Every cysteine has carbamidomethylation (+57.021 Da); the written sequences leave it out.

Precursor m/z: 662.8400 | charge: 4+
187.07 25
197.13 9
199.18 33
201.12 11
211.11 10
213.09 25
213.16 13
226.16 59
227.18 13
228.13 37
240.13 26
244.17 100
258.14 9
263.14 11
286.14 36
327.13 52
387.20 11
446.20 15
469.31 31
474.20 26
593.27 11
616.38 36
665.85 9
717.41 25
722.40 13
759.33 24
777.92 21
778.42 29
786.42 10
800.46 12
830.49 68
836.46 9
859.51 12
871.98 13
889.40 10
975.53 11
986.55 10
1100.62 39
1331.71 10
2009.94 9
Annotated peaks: y2 = 244.17, y4 = 469.31, y5 = 616.38, y7 = 859.51, y11++ = 665.85, y12++ = 722.40, y13++ = 786.42, b2 = 187.07, b3 = 286.14, b7 = 759.33, y2-H2O = 226.16, a3 = 258.14, internal PDN = 327.13, internal FPDN = 474.20
Best match: EGVFPDNFAVQINELDKDFPKPK isolated at M+1
Certainty: uncertain
Not ruled out: EGVFPDNFAVQ[+0.9840]INELDKDFPKPK - outside chance
Source protein: CD2-associated protein (CD2AP, Q9Y5K6)
Measured neutral mass: 2647.331 Da (M+1 peak)

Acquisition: Sample organism: Homo sapiens. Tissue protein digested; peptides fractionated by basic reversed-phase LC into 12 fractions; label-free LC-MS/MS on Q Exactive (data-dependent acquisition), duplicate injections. Experimental condition: material: lung tissue; clinical group: lung squamous cell carcinoma tumor; method: label-free LC-MS/MS, Q Exactive, basic reversed-phase fractionation; fraction: bRPLC fraction 02. The proteins underwent trypsin digestion. The data were collected using HCD fragmentation.